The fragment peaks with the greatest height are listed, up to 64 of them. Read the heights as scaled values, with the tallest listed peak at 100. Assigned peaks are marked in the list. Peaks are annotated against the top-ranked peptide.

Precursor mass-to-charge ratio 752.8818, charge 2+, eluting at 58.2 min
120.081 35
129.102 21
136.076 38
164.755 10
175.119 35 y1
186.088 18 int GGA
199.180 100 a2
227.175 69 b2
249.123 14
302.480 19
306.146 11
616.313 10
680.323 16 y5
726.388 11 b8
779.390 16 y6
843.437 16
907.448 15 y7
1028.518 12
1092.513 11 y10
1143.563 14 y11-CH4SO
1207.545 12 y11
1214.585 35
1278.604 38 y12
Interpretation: ILADGGAQVTM[Oxidation]WAR
Certainty: 0.99
Chemical formula: C65H105N19O20S
Calculated mass: 1503.7504 Da
Mass error: -0.9 ppm
Cleavages seen: 7 of 13
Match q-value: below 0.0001
Protein match: Glycerol-3-phosphate dehydrogenase [NAD(P)+] (gpsA, A0AAJ5SL08)

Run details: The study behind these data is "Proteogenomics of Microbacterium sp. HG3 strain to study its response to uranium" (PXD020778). Source species: Microbacterium sp. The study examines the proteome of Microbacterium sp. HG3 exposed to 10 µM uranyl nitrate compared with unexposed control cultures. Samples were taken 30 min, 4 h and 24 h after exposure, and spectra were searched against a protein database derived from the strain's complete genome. Protease: trypsin. The instrument used was Q Exactive HF.